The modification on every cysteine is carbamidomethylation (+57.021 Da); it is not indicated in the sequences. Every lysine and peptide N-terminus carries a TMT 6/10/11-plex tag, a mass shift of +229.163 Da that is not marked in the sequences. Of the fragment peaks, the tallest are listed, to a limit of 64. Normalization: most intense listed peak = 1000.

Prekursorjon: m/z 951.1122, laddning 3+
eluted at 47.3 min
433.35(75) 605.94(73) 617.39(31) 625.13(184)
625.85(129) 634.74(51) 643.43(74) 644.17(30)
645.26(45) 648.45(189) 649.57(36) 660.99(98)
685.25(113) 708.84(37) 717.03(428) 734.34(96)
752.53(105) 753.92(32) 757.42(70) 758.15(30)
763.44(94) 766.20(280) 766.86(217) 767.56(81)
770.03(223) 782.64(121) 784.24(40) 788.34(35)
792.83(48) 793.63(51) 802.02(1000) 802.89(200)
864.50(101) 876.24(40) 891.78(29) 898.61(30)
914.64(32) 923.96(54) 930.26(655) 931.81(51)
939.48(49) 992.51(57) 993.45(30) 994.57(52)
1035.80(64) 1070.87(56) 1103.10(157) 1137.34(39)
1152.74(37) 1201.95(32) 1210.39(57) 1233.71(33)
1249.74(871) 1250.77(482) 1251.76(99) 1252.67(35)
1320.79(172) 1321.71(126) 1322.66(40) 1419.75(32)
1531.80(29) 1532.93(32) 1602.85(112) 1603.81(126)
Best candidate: TGQEHCQGTGM[+15.9949]VAPCQTDSQGK [0.99]
Modified residues: oxidation on M11
Elemental formula: C108[13C]8H189N33[15N]2O42S3
Explained intensity: 64%
Backbone bonds with an ion: 12 of 21
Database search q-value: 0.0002
Taxon: Paratrimastix pyriformis
Peak identities: 433.35 y2 | 648.45 y4 | 763.44 y5 | 864.50 y6 | 992.51 y7 | 1152.74 y8 | 1249.74 y9 | 1320.79 y10 | 660.99 y10(2+) | 1419.75 y11 | 784.24 y12(2+) | 891.78 y15(2+) | 1035.80 y17(2+) | 782.64 b5 | 643.43 b10(2+) | 717.03 b11(2+) | 1531.80 b12 | 1602.85 b13 | 802.02 b13(2+) | 930.26 b15(2+) | 994.57 b16(2+) | 757.42 b12-H2O(2+) | 649.57 y4+i | 993.45 y7+i | 1250.77 y9+i | 1321.71 y10+i | 1532.93 b12+i | 1603.81 b13+i

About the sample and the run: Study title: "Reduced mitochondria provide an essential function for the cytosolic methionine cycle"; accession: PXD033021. Biological source: Paratrimastix pyriformis. Sample conditions: material: cells; tmt channels: differential centrifugation subcellular fractions (LOPIT). Proteins were proteolysed with trypsin. The instrument was Orbitrap Fusion, and the fragmentation method was CID. Fragment tolerance: 0.5 m/z.